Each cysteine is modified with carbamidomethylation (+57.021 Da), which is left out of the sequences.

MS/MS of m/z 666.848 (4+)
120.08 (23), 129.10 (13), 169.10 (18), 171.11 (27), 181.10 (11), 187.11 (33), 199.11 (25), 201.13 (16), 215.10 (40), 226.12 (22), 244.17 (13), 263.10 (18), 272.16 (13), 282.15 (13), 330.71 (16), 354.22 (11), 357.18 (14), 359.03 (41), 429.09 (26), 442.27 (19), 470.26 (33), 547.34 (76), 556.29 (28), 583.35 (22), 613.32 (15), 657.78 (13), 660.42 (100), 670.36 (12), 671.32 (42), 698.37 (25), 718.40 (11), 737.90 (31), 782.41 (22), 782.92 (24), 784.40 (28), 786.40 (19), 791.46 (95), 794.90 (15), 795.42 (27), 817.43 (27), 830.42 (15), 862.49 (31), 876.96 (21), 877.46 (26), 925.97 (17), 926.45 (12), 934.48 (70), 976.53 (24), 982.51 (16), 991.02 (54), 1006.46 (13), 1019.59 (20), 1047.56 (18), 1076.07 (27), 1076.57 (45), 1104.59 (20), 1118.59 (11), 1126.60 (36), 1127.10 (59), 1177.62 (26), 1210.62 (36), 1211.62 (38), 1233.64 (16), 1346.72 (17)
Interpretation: VDPTTGLIDYDKLEQNAMLFRPK [near certain, 99%]
Modifications: none
Formula: C119H190N30O37S
Bonds covered: 18 of 22
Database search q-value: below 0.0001
Species: Caenorhabditis elegans
Annotation: immonium F 120.08; y1-H2O 129.10; int GL 171.11; int PT-H2O 181.10; a2 187.11; int PT 199.11; b2 215.10; y2 244.17; int TGL 272.16; y5^2+ 330.71; int PTTG 357.18; int PTTGL 470.26; y4 547.34; int PTTGLI 583.35; y21^4+ 613.32; y5 660.42; y12^2+ 737.90; y6 791.46; y13^2+ 795.42; y21^3+ 817.43; y7 862.49; y14^2+ 876.96; y14^2+ 13C 877.46; y15-NH3^2+ 925.97; y15^2+ 934.48; y8 976.53; y16-NH3^2+ 982.51; y16^2+ 991.02; y17^2+ 1047.56; y18^2+ 1076.07; y18^2+ 13C 1076.57; y9 1104.59; y19^2+ 1126.60; y19^2+ 13C 1127.10; y10 1233.64; y11 1346.72

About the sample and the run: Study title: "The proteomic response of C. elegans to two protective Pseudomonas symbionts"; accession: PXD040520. The analysed material came from Caenorhabditis elegans. Sample conditions: material: whole body; genotype: wild type; treatment: Pseudomonas lurida MYb11; time: 12 h post L4 (young adult); medium: peptone-free medium plates. The protease used was trypsin. Acquisition details: instrument Orbitrap Fusion Lumos, fragmentation HCD.